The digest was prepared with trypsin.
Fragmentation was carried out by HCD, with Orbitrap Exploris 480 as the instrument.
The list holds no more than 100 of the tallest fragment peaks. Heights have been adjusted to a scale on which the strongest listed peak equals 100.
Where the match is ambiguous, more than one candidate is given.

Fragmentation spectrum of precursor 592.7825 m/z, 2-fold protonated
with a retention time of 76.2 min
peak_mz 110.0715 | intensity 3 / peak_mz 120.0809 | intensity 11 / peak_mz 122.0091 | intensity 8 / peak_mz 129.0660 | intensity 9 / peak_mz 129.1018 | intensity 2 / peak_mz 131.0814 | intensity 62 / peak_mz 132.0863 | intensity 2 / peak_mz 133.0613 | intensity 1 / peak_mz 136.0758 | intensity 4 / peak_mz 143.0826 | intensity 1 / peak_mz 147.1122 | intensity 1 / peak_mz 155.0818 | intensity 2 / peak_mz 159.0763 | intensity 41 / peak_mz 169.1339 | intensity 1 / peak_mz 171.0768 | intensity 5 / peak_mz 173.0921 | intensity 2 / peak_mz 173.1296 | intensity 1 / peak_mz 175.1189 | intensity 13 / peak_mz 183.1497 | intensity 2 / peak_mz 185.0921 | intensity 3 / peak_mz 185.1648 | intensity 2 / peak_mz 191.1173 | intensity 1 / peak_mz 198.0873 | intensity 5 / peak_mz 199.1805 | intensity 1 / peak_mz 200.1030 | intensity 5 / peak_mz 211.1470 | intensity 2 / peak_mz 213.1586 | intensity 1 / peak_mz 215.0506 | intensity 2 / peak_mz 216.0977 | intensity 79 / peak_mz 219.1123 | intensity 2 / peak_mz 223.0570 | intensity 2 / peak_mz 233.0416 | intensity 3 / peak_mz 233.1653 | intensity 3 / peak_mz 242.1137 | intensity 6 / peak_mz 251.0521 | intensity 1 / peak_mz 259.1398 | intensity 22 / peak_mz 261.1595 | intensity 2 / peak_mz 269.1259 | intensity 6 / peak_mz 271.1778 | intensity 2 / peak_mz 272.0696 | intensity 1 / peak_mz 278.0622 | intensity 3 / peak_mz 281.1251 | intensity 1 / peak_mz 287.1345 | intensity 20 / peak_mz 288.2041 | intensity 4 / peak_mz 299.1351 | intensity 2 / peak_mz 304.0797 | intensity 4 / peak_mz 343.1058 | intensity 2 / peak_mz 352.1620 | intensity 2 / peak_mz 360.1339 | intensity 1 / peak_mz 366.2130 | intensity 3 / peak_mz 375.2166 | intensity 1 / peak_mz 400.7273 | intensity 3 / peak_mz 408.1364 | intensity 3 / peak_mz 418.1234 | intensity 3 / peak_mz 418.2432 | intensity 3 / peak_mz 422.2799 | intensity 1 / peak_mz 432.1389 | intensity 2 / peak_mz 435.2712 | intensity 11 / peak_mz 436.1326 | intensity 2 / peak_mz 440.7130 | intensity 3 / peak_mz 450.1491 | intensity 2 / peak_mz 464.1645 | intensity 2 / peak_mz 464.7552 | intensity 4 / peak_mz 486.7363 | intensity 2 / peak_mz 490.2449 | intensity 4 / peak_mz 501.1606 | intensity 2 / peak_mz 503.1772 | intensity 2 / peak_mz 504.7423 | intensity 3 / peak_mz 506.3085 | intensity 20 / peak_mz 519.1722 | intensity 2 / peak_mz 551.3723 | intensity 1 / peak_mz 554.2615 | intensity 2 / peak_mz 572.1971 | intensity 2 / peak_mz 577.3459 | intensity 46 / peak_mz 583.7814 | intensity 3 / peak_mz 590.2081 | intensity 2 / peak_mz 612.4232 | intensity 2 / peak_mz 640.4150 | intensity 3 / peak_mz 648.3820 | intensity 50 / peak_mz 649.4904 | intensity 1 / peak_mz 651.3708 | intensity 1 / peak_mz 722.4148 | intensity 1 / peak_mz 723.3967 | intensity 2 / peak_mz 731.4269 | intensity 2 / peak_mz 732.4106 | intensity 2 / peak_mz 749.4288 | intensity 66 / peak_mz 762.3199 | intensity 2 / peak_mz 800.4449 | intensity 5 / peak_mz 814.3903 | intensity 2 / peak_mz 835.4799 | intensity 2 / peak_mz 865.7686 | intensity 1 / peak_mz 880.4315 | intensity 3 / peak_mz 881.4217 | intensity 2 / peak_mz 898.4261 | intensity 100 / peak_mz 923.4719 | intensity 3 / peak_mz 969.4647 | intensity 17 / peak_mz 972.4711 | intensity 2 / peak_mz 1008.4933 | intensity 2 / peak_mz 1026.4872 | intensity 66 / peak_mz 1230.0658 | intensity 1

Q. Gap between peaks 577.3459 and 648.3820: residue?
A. Spacing 71.0361 -> alanine (A), residue mass 71.0371.

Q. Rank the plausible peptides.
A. SAGAC(+45.99)TAAAFLR, probability 99%

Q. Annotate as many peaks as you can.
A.
- y1, 175.1189
- y2, 288.2041
- y3, 435.2712
- y4, 506.3085
- y5, 577.3459
- y6, 648.3820
- y7, 749.4288
- y7^2, 375.2166
- y8, 898.4261
- y9, 969.4647
- y10, 1026.4872
- b2, 159.0763
- b3, 216.0977
- b4, 287.1345
- b5, 436.1326
- y2-NH3, 271.1778
- y3-NH3, 418.2432
- y7-NH3, 732.4106
- y7-H2O^2, 366.2130
- y8-H2O^2, 440.7130
- y10-H2O^2, 504.7423
- b3-H2O, 198.0873
- b4-H2O, 269.1259
- b5-H2O, 418.1234
- b6-H2O, 519.1722
- b7-H2O, 590.2081
- a2, 131.0814
- a4, 259.1398
- a5, 408.1364
- precursor-H2O^2, 583.7814
- AG internal, 129.0660
- AA internal, 143.0826
- TA-H2O internal, 155.0818
- TA internal, 173.0921
- AF-CO internal, 191.1173
- AGA internal, 200.1030
- AF internal, 219.1123
- C(+45.99)T-CO internal, 223.0570
- C(+45.99)T-H2O internal, 233.0416
- FL-CO internal, 233.1653
- C(+45.99)T internal, 251.0521
- FL internal, 261.1595
- GAC(+45.99) internal, 278.0622
- imm. F, 120.0809
- a2 isotope, 132.0863

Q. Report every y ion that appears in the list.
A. y1, y2, y3, y4, y5, y6, y7, y8, y9 and y10.

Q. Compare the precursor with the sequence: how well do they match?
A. The deviation from the calculated m/z of 592.7812 is +2.2 ppm.

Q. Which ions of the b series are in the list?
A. b2, b3, b4 and b5.

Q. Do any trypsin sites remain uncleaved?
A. No missed sites.